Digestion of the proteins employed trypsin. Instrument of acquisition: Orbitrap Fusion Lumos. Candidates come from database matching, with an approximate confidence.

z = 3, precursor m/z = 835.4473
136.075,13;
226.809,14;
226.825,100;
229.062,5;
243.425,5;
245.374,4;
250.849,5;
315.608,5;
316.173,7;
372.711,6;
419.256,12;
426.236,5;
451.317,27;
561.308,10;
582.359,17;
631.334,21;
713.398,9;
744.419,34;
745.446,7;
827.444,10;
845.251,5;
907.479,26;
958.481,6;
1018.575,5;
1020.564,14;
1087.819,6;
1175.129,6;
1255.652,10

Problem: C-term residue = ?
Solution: That is lysine (K).

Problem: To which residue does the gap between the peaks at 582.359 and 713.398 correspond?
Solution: The spacing comes out at 131.039. That corresponds to methionine (M), residue mass 131.040.

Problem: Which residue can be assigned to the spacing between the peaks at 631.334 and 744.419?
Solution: Here the gap is 113.085, a match for leucine or isoleucine (L/I) with its residue mass of 113.084.

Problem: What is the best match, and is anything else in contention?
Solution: [TMTpro]-NPDLYLTQPSLMNMMK[TMTpro] [very high, 99%]

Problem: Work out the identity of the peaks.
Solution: y1 (451.317), y2 (582.359), y3 (713.398), y4 (827.444), y5 (958.481), y8 (1255.652), b1 (419.256), b3 (631.334), b4 (744.419), b5 (907.479), b6 (1020.564), internal QPSL (426.236), imm. Y (136.075)

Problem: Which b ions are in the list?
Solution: b1, b3, b4, b5 and b6.

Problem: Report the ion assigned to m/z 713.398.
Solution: The peak at m/z 713.398 comes from y3, that is, the last 3 residues (MMK), charge 1+.